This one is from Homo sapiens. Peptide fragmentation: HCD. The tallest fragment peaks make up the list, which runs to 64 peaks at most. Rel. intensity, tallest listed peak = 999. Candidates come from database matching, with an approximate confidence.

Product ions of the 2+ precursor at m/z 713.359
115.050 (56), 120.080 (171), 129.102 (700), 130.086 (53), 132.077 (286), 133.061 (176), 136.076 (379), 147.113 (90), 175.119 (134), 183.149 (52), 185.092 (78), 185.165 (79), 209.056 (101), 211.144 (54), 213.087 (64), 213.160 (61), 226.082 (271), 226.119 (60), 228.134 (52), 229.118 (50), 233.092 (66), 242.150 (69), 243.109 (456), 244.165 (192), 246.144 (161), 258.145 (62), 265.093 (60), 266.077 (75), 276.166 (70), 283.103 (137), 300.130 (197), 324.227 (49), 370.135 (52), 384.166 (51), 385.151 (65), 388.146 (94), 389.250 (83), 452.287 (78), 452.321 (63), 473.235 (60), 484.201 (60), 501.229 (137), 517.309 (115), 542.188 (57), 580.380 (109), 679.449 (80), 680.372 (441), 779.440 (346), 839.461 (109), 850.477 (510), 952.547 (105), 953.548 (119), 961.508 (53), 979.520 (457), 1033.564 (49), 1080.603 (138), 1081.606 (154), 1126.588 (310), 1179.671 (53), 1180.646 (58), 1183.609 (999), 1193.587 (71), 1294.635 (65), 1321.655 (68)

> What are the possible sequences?
NQGFEAVYQLTR (99%)

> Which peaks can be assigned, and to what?
y1 175.119
y2 276.166
y3 389.250
y4 517.309
y5 680.372
y6 779.440
y7 850.477
y8 979.520
y9 1126.588
y10 1183.609
b2 243.109
b3 300.130
y8-H2O 961.508
y11-NH3 1294.635
b2-NH3 226.082
b3-NH3 283.103
internal QL 242.150
imm. F 120.080
imm. Y 136.076

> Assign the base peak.
The ion observed at m/z 1183.609 is y10. It represents the last 10 residues (GFEAVYQLTR), charge 1+.